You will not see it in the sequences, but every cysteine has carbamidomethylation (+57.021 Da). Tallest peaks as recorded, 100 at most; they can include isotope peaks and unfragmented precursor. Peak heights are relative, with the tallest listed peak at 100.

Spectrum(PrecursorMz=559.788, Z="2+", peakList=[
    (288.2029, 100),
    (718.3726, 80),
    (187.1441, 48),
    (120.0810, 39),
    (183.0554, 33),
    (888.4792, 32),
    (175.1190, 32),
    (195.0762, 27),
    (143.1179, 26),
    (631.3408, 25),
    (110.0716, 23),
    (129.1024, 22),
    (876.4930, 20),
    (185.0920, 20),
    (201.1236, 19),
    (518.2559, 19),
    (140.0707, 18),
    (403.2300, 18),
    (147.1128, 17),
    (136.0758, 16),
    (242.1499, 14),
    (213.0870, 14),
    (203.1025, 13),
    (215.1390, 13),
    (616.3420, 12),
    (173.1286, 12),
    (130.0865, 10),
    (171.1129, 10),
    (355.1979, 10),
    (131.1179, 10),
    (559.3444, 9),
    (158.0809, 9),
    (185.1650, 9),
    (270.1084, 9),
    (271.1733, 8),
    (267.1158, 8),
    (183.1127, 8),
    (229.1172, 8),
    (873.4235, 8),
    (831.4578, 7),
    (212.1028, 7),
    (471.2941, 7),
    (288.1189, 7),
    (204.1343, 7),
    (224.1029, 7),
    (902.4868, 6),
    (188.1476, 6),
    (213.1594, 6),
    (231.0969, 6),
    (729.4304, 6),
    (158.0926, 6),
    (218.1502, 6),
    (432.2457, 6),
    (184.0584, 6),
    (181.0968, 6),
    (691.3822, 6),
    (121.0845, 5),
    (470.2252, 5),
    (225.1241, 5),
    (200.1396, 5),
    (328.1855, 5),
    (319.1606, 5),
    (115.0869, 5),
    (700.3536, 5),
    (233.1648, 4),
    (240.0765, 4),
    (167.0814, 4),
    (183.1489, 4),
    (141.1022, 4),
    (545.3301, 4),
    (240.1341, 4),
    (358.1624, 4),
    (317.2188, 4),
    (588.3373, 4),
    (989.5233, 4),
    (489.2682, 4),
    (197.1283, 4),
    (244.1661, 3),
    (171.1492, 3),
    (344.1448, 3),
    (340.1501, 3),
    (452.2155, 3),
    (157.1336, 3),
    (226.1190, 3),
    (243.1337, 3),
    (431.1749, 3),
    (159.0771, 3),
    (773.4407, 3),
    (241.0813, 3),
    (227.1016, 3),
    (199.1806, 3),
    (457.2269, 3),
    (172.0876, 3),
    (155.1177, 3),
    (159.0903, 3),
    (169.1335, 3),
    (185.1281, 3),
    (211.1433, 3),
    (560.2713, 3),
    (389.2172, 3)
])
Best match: ETGLSLDDLR
Probability: 0.99
Chemical formula: C46H79N13O19; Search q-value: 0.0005
Matched peaks: 158.09 -> y1-NH3, 175.12 -> y1, 203.10 -> a2, 213.09 -> b2-H2O, 231.10 -> b2, 270.11 -> b3-H2O, 271.17 -> y2-NH3, 288.12 -> b3, 288.20 -> y2, 344.14 -> internal-LDD, 403.23 -> y3, 431.17 -> internal-SLDD, 457.23 -> internal-LDDL, 470.23 -> b5-H2O, 518.26 -> y4, 631.34 -> y5, 718.37 -> y6, 831.46 -> y7, 888.48 -> y8, 989.52 -> y9

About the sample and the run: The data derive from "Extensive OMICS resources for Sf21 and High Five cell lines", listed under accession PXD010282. Organisms in this study: Spodoptera frugiperda and Trichoplusia ni. The sample: strain: Sf21; material: cells; extract: tryptic peptides, high pH reversed-phase prefractionated; method: MaxQuant Andromeda peak list, HCD FTMS. Enzymatic digestion was performed using trypsin. Where isotope peaks gave a fragment's charge, it was converted to its singly charged m/z.